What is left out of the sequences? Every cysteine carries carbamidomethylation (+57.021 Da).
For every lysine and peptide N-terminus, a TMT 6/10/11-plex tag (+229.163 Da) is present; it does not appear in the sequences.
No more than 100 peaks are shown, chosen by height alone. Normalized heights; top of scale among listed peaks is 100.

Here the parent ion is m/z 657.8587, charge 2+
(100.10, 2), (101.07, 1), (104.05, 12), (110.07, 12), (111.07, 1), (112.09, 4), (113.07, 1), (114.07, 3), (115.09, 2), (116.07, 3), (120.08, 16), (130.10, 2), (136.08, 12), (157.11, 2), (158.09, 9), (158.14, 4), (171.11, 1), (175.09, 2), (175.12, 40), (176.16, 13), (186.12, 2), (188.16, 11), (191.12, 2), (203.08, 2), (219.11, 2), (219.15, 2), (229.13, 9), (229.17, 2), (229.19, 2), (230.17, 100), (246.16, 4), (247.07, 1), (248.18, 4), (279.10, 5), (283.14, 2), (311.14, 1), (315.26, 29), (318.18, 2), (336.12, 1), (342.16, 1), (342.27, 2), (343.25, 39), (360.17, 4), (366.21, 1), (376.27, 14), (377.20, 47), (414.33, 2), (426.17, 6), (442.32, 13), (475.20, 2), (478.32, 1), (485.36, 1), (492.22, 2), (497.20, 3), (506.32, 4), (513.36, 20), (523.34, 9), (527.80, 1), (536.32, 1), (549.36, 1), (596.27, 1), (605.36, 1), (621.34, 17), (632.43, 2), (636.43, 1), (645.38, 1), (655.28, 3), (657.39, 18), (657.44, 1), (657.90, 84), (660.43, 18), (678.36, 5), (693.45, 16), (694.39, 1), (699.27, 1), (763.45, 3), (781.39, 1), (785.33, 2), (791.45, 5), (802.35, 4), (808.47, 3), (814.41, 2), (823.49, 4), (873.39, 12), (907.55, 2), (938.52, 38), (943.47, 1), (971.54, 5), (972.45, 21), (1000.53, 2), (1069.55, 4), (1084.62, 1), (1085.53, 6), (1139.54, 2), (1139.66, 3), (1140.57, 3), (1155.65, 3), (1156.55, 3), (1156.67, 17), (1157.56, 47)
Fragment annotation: y1 175.12; y2 246.16; y3 377.20; y4 492.22; y5 655.28; y6 802.35; y7 873.39; y8 972.45; b1 343.25; b2 442.32; b3 513.36; b4 660.43; b5 823.49; b6 938.52; b7 1069.55; y1-H2O 157.11; y1-NH3 158.09; y2-NH3 229.13; y3-NH3 360.17; y4-NH3 475.20; y6-NH3 785.33; a1 315.26; a2 414.33; a3 485.36; a4 632.43; internal-VA 171.11; internal-MA-CO 175.09; internal-AF-CO 191.12; internal-MA 203.08; internal-AF 219.11; internal-DM 247.07; internal-YD 279.10; internal-FY-CO 283.14; internal-FY 311.14; internal-VAF 318.18; internal-FYD 426.17; internal-AFYD 497.20; imm. M 104.05; imm. R-NH3 112.09; imm. F 120.08; imm. Y 136.08; whole tag 230.17
Peptide candidates:
- IVAFYDMAR, secure, 99%
Modifications: only the fixed ones
Elemental formula: C58[13C]4H96N13[15N]O15S
Calculated monoisotopic mass: 1313.7005 Da
Error: +1.8 ppm
Intensity explained: 58%
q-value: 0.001
Protein: H(+)-transporting two-sector ATPase (NEMVEDRAFT_v1g246966, A7SRN1)
Protein positions: 542-550
Protein's organism: Nematostella vectensis
Termini: one end was not made by the enzyme

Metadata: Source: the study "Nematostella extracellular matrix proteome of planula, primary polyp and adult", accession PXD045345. Species sampled: Nematostella vectensis. The sample: material: decellularized mesoglea (extracellular matrix). Digestion: trypsin. Acquisition instrument: Q Exactive.